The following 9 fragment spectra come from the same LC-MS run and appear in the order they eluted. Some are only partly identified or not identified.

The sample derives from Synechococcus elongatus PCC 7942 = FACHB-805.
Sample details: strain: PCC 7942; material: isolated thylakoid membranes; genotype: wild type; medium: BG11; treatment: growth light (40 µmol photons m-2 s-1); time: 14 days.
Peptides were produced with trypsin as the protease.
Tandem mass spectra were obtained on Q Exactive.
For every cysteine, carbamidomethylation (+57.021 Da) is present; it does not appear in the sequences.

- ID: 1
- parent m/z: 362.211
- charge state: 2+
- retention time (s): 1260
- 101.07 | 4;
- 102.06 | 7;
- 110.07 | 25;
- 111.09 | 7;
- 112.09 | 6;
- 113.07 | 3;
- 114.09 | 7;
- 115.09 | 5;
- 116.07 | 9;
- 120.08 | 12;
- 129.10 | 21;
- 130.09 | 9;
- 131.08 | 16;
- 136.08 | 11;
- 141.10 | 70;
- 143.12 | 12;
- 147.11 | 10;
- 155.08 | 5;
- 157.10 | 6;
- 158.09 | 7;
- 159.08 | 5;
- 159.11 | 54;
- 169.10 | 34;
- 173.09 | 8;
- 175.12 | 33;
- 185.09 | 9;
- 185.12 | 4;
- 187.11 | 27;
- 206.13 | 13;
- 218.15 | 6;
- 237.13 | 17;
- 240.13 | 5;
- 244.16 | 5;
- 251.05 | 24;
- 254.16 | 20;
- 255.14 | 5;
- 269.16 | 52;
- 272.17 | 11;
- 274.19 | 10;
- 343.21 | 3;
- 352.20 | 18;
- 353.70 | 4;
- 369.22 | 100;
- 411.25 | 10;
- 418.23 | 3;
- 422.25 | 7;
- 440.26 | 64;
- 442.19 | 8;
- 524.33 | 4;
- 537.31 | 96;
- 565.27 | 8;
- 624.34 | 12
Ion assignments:
116.07  y1 +P
272.17  y2 +R
369.22  y3 +P
440.26  y4 +A
537.31  y5 +P
269.16  y5 2+
624.34  y6 +S
187.11  b2 +VS
254.16  y2-H2O
255.14  y2-NH3
352.20  y3-NH3
422.25  y4-H2O
169.10  b2-H2O
159.11  a2
157.10  int. SP-CO
185.09  int. SP
112.09  Imm-R-NH3
Top hit: VSPAPRP
Probability: 99%
Alternative assignments: -
Formula: C32H54N10O9

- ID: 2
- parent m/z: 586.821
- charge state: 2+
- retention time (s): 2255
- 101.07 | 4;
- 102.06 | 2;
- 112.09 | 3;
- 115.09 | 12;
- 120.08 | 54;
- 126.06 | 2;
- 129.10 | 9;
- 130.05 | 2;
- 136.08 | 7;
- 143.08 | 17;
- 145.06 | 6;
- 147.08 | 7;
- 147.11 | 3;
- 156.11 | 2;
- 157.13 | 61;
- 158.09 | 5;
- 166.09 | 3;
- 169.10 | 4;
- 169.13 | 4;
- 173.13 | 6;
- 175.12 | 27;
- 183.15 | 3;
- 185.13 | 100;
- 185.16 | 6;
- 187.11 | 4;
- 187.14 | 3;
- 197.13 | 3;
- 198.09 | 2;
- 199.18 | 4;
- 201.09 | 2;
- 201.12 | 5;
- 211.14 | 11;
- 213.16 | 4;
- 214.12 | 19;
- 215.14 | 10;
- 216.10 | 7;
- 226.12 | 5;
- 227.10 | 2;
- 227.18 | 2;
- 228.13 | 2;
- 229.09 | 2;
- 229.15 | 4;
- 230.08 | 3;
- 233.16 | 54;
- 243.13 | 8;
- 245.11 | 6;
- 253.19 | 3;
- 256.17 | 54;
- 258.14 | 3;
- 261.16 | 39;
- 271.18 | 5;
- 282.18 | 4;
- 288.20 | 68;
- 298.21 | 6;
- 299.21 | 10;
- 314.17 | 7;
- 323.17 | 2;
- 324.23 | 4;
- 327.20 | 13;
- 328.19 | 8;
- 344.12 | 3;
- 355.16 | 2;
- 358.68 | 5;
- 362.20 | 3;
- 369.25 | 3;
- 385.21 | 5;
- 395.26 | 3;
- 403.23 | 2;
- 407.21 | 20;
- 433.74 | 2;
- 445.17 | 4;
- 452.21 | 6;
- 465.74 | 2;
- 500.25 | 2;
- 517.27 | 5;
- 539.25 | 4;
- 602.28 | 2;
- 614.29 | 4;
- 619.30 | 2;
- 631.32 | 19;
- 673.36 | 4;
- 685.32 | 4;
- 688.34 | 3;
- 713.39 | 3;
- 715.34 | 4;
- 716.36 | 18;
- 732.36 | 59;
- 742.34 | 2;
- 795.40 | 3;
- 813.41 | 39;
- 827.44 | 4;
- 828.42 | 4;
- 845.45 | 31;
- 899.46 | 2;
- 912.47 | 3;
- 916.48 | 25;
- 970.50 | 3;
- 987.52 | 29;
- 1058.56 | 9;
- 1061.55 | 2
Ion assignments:
175.12  y1 +R
288.20  y2 +L
403.23  y3 +D
517.27  y4 +N
631.32  y5 +N
732.36  y6 +T
845.45  y7 +L
916.48  y8 +A
987.52  y9 +A
1058.56  y10 +A
185.13  b2 +LA
256.17  b3 +A
327.20  b4 +A
158.09  y1-NH3
271.18  y2-NH3
500.25  y4-NH3
614.29  y5-NH3
715.34  y6-NH3
827.44  y7-H2O
828.42  y7-NH3
899.46  y8-NH3
970.50  y9-NH3
157.13  a2
299.21  a4
115.09  int. AA-CO
143.08  int. AA
187.14  int. LT-CO
197.13  int. LT-H2O
198.09  int. TN-H2O
214.12  int. AAA
215.14  int. LT
216.10  int. TN
229.09  int. NN
230.08  int. ND
344.12  int. NND
445.17  int. TNND
112.09  Imm-R-NH3
Top hit: LAAALTNNDLR as its M+1 isotope
Probability: 90%
Alternative assignments: -
Formula: C49H86N16O17 | Protein match: DUF3887 domain-containing protein (Synpcc7942_0593, Q31QP4) | Taxon: Synechococcus elongatus

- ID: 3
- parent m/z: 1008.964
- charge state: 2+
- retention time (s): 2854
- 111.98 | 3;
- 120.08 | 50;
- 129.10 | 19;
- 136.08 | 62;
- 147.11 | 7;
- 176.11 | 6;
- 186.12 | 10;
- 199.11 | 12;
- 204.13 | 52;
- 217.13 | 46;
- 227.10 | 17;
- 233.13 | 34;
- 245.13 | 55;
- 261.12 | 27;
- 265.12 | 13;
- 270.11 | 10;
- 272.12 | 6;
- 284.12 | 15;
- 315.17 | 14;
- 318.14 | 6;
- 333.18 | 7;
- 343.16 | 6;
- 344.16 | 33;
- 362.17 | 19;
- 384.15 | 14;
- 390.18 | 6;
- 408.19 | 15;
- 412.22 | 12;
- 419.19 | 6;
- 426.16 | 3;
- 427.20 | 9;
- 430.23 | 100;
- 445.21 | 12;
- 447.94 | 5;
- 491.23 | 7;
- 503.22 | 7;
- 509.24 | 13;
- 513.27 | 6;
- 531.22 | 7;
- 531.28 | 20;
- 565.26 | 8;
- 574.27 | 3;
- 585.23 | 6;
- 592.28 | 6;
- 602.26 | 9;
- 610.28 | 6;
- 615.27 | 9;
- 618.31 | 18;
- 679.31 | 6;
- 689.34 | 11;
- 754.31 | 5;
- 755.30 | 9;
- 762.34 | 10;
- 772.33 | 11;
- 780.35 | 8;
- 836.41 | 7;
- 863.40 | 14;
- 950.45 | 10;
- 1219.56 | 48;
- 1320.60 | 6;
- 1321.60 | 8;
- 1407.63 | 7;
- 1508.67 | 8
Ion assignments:
147.11  y1 +K
204.13  y2 +G
333.18  y3 +E
430.23  y4 +P
531.28  y5 +T
618.31  y6 +S
689.34  y7 +A
836.41  y8 +F
950.45  y9 +N
1219.56  y12 +PGN(deam)
1320.60  y13 +T
1407.63  y14 +S
1508.67  y15 +T
245.13  b2 +FP
408.19  b3 +Y
509.24  b4 +T
610.28  b5 +T
129.10  y1-H2O
186.12  y2-H2O
315.17  y3-H2O
412.22  y4-H2O
513.27  y5-H2O
390.18  b3-H2O
491.23  b4-H2O
592.28  b5-H2O
679.31  b6-H2O
780.35  b7-H2O
217.13  a2
199.11  int. TP
227.10  int. PE
233.13  int. PY-CO
261.12  int. PY
265.12  int. YT
270.11  int. PGN(deam)
284.12  int. PEG
343.16  int. STPG
344.16  int. PYT-H2O
362.17  int. PYT
384.15  int. PGN(deam)N
531.22  int. PGN(deam)NF
602.26  int. PGN(deam)NFA
120.08  Imm-F
136.08  Imm-Y
1321.60  y13 M+1
Top hit: FPYTTSTPGN(deam)NFASTPEGK
Probability: 85%
Alternative assignments: FPYTTSTPGNN(deam)FASTPEGK (prob. 10%)
Localization is not certain.
Formula: C90H129N21O32

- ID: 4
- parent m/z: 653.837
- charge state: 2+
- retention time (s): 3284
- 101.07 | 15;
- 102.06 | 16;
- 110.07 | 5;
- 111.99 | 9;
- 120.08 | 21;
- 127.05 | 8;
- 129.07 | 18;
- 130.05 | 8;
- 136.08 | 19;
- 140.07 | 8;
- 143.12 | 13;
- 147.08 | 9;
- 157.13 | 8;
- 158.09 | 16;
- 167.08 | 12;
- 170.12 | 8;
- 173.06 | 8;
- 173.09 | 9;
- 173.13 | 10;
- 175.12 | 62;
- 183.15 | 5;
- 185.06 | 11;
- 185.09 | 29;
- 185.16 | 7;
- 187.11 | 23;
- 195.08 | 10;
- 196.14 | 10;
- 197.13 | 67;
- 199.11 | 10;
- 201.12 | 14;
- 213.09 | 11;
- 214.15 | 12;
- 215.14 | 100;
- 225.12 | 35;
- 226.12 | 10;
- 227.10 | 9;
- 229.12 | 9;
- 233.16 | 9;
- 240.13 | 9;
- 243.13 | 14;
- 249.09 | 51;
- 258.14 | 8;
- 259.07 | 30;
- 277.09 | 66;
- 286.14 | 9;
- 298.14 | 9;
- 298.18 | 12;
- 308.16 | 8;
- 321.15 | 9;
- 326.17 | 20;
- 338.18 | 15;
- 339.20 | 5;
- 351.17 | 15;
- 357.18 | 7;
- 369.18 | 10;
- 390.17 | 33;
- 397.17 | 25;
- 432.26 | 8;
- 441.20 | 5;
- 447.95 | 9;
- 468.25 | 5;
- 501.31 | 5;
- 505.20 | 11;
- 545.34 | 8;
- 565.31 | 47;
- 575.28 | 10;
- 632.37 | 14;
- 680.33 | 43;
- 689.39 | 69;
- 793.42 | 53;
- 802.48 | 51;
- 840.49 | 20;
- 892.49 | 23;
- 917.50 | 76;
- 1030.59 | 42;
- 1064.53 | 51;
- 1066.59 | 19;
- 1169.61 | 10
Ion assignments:
175.12  y1 +R
432.26  y4 +ASV
545.34  y5 +L
632.37  y6 +S
689.39  y7 +G
802.48  y8 +L
917.50  y9 +D
1030.59  y10 +I
277.09  b2 +M(ox)E
390.17  b3 +I
505.20  b4 +D
158.09  y1-NH3
213.09  b2-CH4SO
259.07  b2-H2O
326.17  b3-CH4SO
441.20  b4-CH4SO
249.09  a2
240.13  int. LGS-H2O
258.14  int. LGS
286.14  int. DLG
102.06  Imm-E
Top hit: M(ox)EIDLGSLASVR
Probability: 99%
Alternative assignments: -
Formula: C54H95N15O20S

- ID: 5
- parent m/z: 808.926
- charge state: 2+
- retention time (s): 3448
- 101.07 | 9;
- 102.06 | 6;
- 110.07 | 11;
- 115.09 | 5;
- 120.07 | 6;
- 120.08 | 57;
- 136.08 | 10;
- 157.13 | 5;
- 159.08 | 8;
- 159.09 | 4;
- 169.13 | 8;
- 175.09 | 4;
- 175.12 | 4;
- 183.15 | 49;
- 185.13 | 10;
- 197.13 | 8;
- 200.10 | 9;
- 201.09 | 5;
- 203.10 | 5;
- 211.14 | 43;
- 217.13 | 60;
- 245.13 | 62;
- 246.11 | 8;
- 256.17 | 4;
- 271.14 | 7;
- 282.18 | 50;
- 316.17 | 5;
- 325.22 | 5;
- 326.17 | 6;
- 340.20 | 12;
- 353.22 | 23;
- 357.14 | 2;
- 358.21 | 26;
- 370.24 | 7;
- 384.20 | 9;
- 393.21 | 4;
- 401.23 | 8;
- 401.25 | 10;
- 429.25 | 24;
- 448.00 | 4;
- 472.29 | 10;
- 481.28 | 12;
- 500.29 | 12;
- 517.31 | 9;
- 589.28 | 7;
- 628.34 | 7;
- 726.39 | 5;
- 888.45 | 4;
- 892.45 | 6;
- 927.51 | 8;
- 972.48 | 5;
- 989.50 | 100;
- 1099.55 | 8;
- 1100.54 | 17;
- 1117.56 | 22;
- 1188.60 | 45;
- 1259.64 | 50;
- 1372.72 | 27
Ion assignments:
120.07  y1 +T
589.28  y6
892.45  y8 +FR
989.50  y9 +P
1117.56  y10 +Q
1188.60  y11 +A
1259.64  y12 +A
1372.72  y13 +L
245.13  b2 +FP
358.21  b3 +L
429.25  b4 +A
500.29  b5 +A
628.34  b6 +Q
102.06  y1-H2O
159.08  y2-H2O
246.11  y3-H2O
972.48  y9-NH3
1099.55  y10-H2O
1100.54  y10-NH3
726.39  y14-H2O 2+
340.20  b3-H2O
217.13  a2
401.25  a4
472.29  a5
157.13  int. LA-CO
169.13  int. PV-CO
183.15  int. PL-CO
185.13  int. LA
197.13  int. PV
200.10  int. AQ
211.14  int. PL
256.17  int. LAA
271.14  int. AAQ
282.18  int. PLA
326.17  int. PVE
353.22  int. PLAA
401.23  int. PFR
481.28  int. PLAAQ
101.07  Imm-Q
120.08  Imm-F
Top hit: FPLAAQPFRPVESGT
Probability: 99%
Alternative assignments: -
Formula: C75H113N19O21 | Protein match: ORF 3 (Synpcc7942_1429, Q57311) | Taxon: Synechococcus elongatus

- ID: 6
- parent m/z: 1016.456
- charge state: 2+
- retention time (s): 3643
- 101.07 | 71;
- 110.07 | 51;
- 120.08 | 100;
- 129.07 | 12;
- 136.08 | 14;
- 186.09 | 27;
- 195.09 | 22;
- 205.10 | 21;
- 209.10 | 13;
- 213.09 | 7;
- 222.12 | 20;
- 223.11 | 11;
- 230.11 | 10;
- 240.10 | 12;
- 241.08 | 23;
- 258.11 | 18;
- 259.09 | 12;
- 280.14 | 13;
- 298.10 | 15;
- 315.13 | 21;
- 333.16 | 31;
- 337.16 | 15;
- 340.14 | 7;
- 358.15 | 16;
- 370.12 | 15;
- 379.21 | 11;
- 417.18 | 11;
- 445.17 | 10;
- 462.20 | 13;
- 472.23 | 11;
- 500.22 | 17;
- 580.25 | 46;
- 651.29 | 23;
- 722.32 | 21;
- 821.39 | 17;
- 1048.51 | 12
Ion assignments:
223.11  y2 +FG
580.25  y5 +HGY
651.29  y6 +A
722.32  y7 +A
821.39  y8 +V
1048.51  y10 +NI
205.10  b2 +FG
333.16  b3 +Q
462.20  b4 +E
445.17  b4-NH3
186.09  int. GQ
195.09  int. HG
209.10  int. AH
230.11  int. QE-CO
240.10  int. QE-H2O
241.08  int. EE-H2O
258.11  int. QE
259.09  int. EE
280.14  int. AAH
315.13  int. GQE
337.16  int. AAHG
358.15  int. HGY
379.21  int. VAAH
101.07  Imm-Q
110.07  Imm-H
120.08  Imm-F
136.08  Imm-Y
Top hit: FGQEEETYNIVAAHGYFG
Probability: 99%
Alternative assignments: -
Formula: C93H126N22O30

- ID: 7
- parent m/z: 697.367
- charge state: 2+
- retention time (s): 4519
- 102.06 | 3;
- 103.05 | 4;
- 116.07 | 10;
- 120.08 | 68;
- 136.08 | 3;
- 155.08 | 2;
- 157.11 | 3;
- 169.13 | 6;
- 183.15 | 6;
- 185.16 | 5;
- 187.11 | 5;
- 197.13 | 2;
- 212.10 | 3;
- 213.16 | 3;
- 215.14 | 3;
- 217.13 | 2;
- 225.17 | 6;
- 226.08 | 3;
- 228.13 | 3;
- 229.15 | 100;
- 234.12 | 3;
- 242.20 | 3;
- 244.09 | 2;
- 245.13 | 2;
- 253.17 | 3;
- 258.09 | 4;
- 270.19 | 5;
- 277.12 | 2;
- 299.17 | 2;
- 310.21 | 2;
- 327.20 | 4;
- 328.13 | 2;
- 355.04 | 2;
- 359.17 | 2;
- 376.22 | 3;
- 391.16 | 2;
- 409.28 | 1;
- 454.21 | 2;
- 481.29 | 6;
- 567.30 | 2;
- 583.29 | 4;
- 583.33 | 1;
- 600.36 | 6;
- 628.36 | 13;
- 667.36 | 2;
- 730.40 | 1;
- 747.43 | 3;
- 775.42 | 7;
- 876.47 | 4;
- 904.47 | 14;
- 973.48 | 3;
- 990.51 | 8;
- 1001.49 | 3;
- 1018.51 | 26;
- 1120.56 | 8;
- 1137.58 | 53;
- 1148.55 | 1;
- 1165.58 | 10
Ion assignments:
229.15  y2 +PI
376.22  y3 +F
270.19  b2 +RL
481.29  b4 +PN
628.36  b5 +F
775.42  b6 +F
904.47  b7 +E
1018.51  b8 +N
1165.58  b9 +F
583.29  b9 2+
253.17  b2-NH3
1001.49  b8-NH3
1148.55  b9-NH3
242.20  a2
600.36  a5
747.43  a6
876.47  a7
990.51  a8
1137.58  a9
212.10  int. PN
217.13  int. FP-CO
226.08  int. EN-H2O
244.09  int. EN
245.13  int. FP
277.12  int. FE
359.17  int. PNF
391.16  int. FEN
102.06  Imm-E
120.08  Imm-F
Top hit: RLPNFFENFPI
Probability: 99%
Alternative assignments: -
Formula: C68H96N16O16 | Protein match: Photosystem II CP47 reaction center protein (psbB, P31094) | Taxon: Synechococcus elongatus

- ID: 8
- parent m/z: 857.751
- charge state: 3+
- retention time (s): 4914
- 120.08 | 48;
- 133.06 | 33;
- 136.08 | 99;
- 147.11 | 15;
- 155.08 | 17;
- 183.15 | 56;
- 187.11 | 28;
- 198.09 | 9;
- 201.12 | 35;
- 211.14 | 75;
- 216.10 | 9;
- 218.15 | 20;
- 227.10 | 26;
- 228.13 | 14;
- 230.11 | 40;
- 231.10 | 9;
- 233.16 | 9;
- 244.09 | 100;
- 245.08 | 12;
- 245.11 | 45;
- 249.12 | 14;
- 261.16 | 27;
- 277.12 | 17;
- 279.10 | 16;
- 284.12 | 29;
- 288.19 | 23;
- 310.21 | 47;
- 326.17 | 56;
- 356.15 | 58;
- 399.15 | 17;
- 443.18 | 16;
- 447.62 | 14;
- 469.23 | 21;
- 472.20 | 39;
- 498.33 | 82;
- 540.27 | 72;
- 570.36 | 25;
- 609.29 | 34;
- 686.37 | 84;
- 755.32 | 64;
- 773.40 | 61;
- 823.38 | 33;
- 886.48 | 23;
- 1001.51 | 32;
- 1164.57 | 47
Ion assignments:
147.11  y1 +K
218.15  y2 +A
686.37  y6
773.40  y7 +S
886.48  y8 +L
1001.51  y9 +D
1164.57  y10 +Y
244.09  b2 +N(deam)Q
472.20  b4 +ID
755.32  b7 +PGE
201.12  y2-NH3
216.10  a2
284.12  int. PGE
326.17  int. IDP
356.15  int. PEE
399.15  int. DPGE
443.18  int. SPEE
469.23  int. PEEL
540.27  int. PLDVD
609.29  int. PGEPLD
136.08  Imm-Y
Top hit: N(deam)QIDPGEPLDVDIYDLSPEELAK
Probability: 70%
Alternative assignments: NQ(deam)IDPGEPLDVDIYDLSPEELAK (prob. 15%)
Localization is not certain.
Protein match: Glutamine synthetase (Synpcc7942_2156, Q31L83) | Taxon: Synechococcus elongatus

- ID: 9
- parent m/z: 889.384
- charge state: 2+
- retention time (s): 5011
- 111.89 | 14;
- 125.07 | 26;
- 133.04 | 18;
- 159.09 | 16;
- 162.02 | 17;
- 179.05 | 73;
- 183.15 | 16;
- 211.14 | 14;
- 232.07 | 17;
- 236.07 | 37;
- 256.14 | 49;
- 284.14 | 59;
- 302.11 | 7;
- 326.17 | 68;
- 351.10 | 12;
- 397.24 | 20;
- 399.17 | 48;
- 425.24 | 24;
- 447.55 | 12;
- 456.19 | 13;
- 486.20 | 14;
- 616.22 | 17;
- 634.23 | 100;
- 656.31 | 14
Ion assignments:
179.05  y1 +C
236.07  y2 +G
351.10  y3 +D
634.23  y5 +PW
232.07  b2 +AC
656.31  b6
616.22  y5-H2O
183.15  int. PL-CO
211.14  int. PL
256.14  int. PW-CO
284.14  int. PW
302.11  int. WD
326.17  int. PLD
399.17  int. PWD
425.24  int. PLDV
456.19  int. PWDG
486.20  int. CPLD
133.04  Imm-C(cam)
159.09  Imm-W
Top hit: ACPLDVLEM(ox)VPWDGC
Probability: 90%
Alternative assignments: -
Formula: C76H116N18O25S3 | Protein match: Photosystem I iron-sulfur center (psaC, Q31QV2) | Taxon: Synechococcus elongatus